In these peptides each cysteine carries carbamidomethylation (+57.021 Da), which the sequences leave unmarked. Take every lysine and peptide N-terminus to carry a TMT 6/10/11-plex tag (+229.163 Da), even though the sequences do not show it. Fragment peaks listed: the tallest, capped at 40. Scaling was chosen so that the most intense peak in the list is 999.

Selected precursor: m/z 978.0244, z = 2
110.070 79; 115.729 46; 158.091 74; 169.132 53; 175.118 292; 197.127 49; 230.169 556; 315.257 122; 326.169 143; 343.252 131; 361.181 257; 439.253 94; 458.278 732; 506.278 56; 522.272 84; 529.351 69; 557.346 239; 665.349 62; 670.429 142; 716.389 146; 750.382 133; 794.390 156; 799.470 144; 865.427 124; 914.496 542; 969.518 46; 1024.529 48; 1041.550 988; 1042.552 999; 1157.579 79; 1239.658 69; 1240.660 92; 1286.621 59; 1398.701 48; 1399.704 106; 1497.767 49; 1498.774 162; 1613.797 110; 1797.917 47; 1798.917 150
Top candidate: LDVLEDPVELIEGER, 0.99
Modifications: only the fixed ones | Formula: C83[13C]4H144N19[15N]O30 | Calculated monoisotopic mass: 1954.0462 Da | Precursor mass error: -6.1 ppm | Matched intensity: 81% | Bonds covered: 9 of 14 | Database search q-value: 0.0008 | Measured neutral mass: 1954.034 Da
What each peak is: 1042.552 y9 M+1, 1041.550 y9, 458.278 b2, 230.169 intact tag, 914.496 b6, 175.118 y1, 361.181 y3, 557.346 b3, 716.389 y6, 799.470 b5, 326.169 int. PVE, 670.429 b4, 343.252 b1, 315.257 a1, 439.253 int. PVEL, 1240.660 b9 M+1, 158.091 y1-NH3, 529.351 a3, 1239.658 b9, 169.132 int. PV-CO, 197.127 int. PV, 1497.767 y13, 1398.701 y12, 1024.529 y9-NH3, 969.518 parent-NH3++

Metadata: They suggest casein labelled with tandem mass tags (TMT) and measured in four runs, possibly as a method or standard test. The proteins were cleaved with trypsin. The peptide ions were fragmented by HCD.